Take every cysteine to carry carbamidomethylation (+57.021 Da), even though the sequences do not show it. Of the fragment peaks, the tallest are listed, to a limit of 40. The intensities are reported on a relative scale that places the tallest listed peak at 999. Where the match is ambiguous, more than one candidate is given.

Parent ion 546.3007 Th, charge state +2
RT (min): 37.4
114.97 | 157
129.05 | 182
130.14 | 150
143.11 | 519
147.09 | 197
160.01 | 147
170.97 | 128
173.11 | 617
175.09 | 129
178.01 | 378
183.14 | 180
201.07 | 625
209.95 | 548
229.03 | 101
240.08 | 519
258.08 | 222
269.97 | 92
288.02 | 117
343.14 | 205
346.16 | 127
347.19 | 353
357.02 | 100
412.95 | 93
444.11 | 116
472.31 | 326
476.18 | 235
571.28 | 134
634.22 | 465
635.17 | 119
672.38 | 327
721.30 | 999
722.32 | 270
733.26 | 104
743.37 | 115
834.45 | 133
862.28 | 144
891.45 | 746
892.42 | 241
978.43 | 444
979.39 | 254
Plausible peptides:
1. LSGISSAESLK (0.99)
Elemental formula: C46H82N12O18
Mass error: -0.1 ppm
Matched intensity: 63%
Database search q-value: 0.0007
Measured neutral mass: 1090.587 Da
Cleavage: one end was not made by the enzyme
Stretches of unproven order: S6-A7, S9-L10
Fragment annotation: 147.09 y1 | 347.19 y3 | 476.18 y4 | 634.22 y6 | 721.30 y7 | 834.45 y8 | 891.45 y9 | 978.43 y10 | 201.07 b2 | 258.08 b3 | 129.05 y1-18 | 183.14 b2-18 | 240.08 b3-18 | 173.11 a2 | 343.14 a4 | 635.17 y6 13C | 722.32 y7 13C | 892.42 y9 13C | 979.39 y10 13C

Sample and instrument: The protease here was trypsin. The fragmentation method was HCD. Fragment masses are of low resolution, good to about 0.5 m/z.